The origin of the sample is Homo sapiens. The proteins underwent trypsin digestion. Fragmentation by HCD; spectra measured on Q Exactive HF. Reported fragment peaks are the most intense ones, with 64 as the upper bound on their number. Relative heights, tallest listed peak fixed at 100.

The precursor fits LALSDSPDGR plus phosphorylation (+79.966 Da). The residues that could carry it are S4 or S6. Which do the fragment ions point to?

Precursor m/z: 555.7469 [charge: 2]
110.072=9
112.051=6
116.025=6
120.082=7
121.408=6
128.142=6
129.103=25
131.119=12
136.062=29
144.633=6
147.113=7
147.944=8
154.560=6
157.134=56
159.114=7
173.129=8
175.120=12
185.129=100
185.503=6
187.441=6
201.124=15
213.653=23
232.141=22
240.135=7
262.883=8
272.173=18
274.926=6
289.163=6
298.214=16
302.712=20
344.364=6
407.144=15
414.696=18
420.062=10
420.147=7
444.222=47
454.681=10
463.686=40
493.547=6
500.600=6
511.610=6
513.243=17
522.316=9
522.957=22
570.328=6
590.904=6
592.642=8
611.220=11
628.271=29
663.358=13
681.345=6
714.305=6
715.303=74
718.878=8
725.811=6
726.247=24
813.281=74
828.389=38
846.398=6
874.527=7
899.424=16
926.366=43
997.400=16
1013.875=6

Putting the modification on S6 matches y5 at 611.220 and y6 at 726.247; putting it on S4 does not. The answer is S6, corresponding to LALSDS(+79.97)PDGR.

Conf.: almost certain
Annotated peaks: y1 175.120 | y2 232.141 | y4 444.222 | y5 611.220 | y6 726.247 | y7 813.281 | y7^2+ 407.144 | y8 926.366 | y8^2+ 463.686 | y9 997.400 | b2 185.129 | b3 298.214 | y5-H3PO4 513.243 | y6-H3PO4 628.271 | y7-H3PO4 715.303 | y8-H3PO4 828.389 | y8-H3PO4^2+ 414.696 | y8-H2O^2+ 454.681 | y9-H3PO4 899.424 | a2 157.134 | LS-CO internal 173.129 | LS internal 201.124